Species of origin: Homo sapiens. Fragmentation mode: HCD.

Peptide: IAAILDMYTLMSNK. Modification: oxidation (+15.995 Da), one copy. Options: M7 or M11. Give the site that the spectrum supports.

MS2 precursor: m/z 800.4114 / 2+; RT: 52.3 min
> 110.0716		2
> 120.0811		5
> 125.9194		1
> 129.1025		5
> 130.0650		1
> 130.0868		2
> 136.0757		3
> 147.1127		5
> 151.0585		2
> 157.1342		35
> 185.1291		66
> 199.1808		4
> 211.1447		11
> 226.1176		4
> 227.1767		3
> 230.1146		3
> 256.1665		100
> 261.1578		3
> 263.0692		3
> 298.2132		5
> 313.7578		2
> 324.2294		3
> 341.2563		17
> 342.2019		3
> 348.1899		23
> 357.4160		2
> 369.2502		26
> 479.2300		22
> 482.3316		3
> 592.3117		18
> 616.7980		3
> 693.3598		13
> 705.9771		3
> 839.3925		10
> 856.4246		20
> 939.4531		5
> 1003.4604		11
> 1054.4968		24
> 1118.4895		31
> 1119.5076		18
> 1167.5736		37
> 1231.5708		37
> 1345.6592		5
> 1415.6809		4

Assigned site M7: IAAILDM(ox)YTLMSNK. Fits M7, not M11: y4 at 479.2300, y5 at 592.3117 and y7 at 856.4246.

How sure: 0.99
Peak labels: b3 at 256.1665 | b2 at 185.1291 | y10-64 at 1167.5736 | y10 at 1231.5708 | a2 at 157.1342 | y9 at 1118.4895 | b4 at 369.2502 | y3 at 348.1899 | y4 at 479.2300 | y7 at 856.4246 | y5 at 592.3117 | a4 at 341.2563 | y6 at 693.3598 | y8 at 1003.4604 | y7-17 at 839.3925 | y1 at 147.1127 | y1-18 at 129.1025 | internal AIL at 298.2132 | y12 at 1415.6809 | internal IL-28 at 199.1808 | imm Y at 136.0757 | y2 at 261.1578 | internal DM(ox) at 263.0692 | internal IL at 227.1767 | internal ILD at 342.2019 | b5 at 482.3316 | y1-17 at 130.0868